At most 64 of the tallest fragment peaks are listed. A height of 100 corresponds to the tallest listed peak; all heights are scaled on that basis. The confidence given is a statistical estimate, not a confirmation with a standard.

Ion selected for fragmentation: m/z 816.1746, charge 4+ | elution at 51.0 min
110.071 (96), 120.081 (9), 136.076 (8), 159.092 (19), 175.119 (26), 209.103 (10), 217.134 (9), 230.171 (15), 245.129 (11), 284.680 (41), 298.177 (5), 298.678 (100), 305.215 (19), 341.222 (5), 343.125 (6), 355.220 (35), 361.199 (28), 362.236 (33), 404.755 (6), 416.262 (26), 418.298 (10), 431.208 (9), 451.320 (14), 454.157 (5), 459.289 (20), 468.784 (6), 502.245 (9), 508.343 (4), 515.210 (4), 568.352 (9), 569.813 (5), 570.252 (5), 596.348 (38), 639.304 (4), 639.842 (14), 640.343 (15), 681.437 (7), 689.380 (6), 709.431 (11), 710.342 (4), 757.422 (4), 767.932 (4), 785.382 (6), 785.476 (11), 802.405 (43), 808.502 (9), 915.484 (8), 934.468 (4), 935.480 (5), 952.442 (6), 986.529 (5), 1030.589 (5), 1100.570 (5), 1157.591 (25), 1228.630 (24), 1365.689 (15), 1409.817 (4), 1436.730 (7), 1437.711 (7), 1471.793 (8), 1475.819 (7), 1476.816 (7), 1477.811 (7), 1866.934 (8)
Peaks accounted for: b3++ = 298.68; imm(H) = 110.07; y7 = 802.41; b3 = 596.35; b4++ = 355.22; b1 = 362.24; y1 = 175.12; y3 = 416.26; y11 = 1157.59; y12 = 1228.63; b2 = 459.29; whole tag = 305.22; imm(W) = 159.09; b10-H2O++ isotope = 640.34; y13 = 1365.69; b10-H2O++ = 639.84; internal-PF = 245.13; b4 = 709.43; internal-AH = 209.10; imm(F) = 120.08; internal-PFW = 431.21; internal-PFWA = 502.25; internal-PF-CO = 217.13; a3 = 568.35; b5 = 808.50; y17 = 1866.93; y8 = 915.48; y14 = 1436.73; a4 = 681.44; b5++ = 404.76; b11-H2O++ = 689.38; b6++ = 468.78; y7-NH3 = 785.38; y9 = 986.53; y10 = 1100.57; b8++ = 569.81; internal-TVP = 298.18; internal-PFWAH = 639.30; internal-PSSDQ = 515.21; internal-PFWAHA = 710.34
Proposed peptides:
#1 (tmtpro)-GPHLVQSDGTVPFWAHAGNAIPSSDQIR: 99%
Elemental formula: C139[13C]7H222N40[15N]2O43
Theoretical neutral mass: 3260.6651 Da
Mass error: +1.3 ppm
Matched intensity: 77%
Bonds covered: 18 of 27
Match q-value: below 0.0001
Measured neutral mass: 3260.669 Da
Order taken from the database: S7-D8, G9-V11, P12-W14, P22-D25, Q26-I27

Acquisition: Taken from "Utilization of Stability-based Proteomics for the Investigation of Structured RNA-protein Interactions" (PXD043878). The sample was sourced from Homo sapiens. Conditions of this sample: strain: LNCaP; material: nuclear lysate. Digestion protease: trypsin. Mass spectrometer Orbitrap Exploris 480, fragmentation HCD.